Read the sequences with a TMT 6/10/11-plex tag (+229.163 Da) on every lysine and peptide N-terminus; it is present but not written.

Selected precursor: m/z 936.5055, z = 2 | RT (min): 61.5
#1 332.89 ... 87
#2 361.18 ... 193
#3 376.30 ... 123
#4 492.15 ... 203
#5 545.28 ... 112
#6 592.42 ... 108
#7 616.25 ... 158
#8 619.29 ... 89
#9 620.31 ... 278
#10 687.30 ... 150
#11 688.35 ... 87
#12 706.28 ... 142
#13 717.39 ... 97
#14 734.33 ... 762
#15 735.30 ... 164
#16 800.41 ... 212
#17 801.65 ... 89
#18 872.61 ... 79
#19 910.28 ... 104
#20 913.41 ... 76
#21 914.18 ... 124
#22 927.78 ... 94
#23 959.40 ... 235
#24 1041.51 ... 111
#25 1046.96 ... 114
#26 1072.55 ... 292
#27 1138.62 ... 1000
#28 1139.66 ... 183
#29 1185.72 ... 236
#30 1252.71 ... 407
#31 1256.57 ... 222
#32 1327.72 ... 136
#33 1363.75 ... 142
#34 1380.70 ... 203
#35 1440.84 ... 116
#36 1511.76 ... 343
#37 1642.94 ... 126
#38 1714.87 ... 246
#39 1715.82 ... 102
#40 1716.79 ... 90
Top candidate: MMQNPQILAALQER
Confidence in the match: very high, 99%
Modified residues: only the fixed ones; Chemical formula: C77[13C]4H139N22[15N]O23S2; Calculated mass: 1870.9960 Da; Precursor error: +0.2 ppm; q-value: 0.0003; From protein: Nucleosome assembly protein 1-like 1 (NAP1L1, P55209); Location: 42-55; Order taken from the database: Q12-R14
Peak labels: y4 at 545.28, y5 +A at 616.25, y6 +A at 687.30, y7 +L at 800.41, y8 +I at 913.41, y9 +Q at 1041.51, y10 +P at 1138.62, y11 +N at 1252.71, y12 +Q at 1380.70, y13 +M at 1511.76, b1 +M at 361.18, b2 +M at 492.15, b3 +Q at 620.31, b4 +N at 734.33, b6 +PQ at 959.40, b7 +I at 1072.55, b8 +L at 1185.72, b9 +A at 1256.57, b10 +A at 1327.72, b11 +L at 1440.84, y12-NH3 at 1363.75, b4-NH3 at 717.39, a3 at 592.42, a4 at 706.28, precursor-H2O²⁺ at 927.78, y6 iso1 at 688.35, b4 iso1 at 735.30, y10 iso1 at 1139.66

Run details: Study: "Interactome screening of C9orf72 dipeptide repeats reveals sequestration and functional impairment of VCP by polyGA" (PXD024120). Organism of origin: Homo sapiens. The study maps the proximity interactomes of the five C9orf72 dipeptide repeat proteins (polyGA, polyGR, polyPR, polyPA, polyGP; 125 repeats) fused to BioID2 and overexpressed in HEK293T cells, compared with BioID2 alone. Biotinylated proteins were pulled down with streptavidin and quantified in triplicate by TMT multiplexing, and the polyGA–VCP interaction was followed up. Biotin labelling of BioID2-DPR expressing HEK293T cells, streptavidin bead pull-down, on-bead trypsin digestion, C18 desalting, TMT labelling; 50 cm EASY-spray column, Orbitrap Fusion Lumos, MultiNotch MS3. The sample: strain: HEK293T; material: cells; extract: streptavidin pull-down of biotinylated proteins; mixed conditions: BioID2 alone, BioID2-polyGP, -polyGA, -polyPA, -polyGR, -polyPR, pools. The digesting enzyme was trypsin. The instrument was Orbitrap Fusion Lumos, and the fragmentation method was CID. Fragment m/z values are accurate only to about 0.5.